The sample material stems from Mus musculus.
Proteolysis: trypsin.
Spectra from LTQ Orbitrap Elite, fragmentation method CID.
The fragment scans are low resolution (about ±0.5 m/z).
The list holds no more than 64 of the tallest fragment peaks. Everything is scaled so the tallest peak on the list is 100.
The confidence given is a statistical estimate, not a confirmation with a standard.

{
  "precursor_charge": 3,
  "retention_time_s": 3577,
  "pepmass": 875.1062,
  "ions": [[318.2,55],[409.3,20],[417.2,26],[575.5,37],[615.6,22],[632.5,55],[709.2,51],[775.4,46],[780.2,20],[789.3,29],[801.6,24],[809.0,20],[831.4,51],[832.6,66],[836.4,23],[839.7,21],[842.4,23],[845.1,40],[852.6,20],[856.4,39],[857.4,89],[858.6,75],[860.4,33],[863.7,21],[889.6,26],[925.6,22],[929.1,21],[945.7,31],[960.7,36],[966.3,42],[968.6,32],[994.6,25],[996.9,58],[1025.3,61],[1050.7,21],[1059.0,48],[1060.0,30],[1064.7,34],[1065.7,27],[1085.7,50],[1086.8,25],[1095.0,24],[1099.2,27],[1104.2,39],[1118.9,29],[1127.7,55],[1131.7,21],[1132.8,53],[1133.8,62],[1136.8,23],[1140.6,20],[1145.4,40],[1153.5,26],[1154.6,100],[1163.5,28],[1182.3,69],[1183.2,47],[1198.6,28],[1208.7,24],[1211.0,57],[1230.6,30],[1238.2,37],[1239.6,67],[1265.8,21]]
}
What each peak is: -
Match: no peptide assigned